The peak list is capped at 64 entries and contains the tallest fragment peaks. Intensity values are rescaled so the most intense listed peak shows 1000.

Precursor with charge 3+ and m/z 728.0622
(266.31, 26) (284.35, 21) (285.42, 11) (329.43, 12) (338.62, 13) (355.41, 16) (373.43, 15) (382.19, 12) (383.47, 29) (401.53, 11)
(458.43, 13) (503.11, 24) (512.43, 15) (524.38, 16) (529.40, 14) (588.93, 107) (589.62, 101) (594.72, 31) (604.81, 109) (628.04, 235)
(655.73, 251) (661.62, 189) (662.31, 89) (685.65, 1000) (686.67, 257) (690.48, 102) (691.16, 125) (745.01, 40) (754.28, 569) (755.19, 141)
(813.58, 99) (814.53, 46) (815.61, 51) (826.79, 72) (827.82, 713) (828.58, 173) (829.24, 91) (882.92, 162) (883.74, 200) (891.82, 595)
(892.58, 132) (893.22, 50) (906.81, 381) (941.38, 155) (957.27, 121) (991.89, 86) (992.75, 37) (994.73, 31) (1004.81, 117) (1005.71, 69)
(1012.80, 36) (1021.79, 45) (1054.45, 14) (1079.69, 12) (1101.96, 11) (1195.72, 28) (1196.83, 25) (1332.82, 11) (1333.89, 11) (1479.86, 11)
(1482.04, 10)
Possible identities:
  LSTVQFHPSAQVVLTAGRDR (90%)
PTMs: none; Share of listed intensity explained: 59%; Cleavages seen: 7 of 19; Protein's organism: Gallus gallus; Neutral mass: 2181.165 Da; Order not fixed by the main ion series: F6-H7, P8-D19
Fragment ions: 685.65 is y13(2+) | 827.82 is y15(2+) | 891.82 is y16(2+) | 754.28 is y14(2+) or b14(2+) | 628.04 is y12-H2O(2+) or y17(3+) | 661.62 is y18(3+) | 882.92 is y16-NH3(2+) or y16-H2O(2+) | 941.38 is y17(2+) | 1004.81 is b19(2+) | 588.93 is y16-H2O(3+) | 690.48 is y19(3+) | 813.58 is b7 | 991.89 is y18(2+) | 814.53 is b7 isotope | 745.01 is y14-H2O(2+) | 594.72 is y16(3+) | 284.35 is b3-H2O

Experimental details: The analysed material came from Gallus gallus. Protease: trypsin. Recorded on LTQ Orbitrap Velos. Fragment m/z values are accurate only to about 0.5.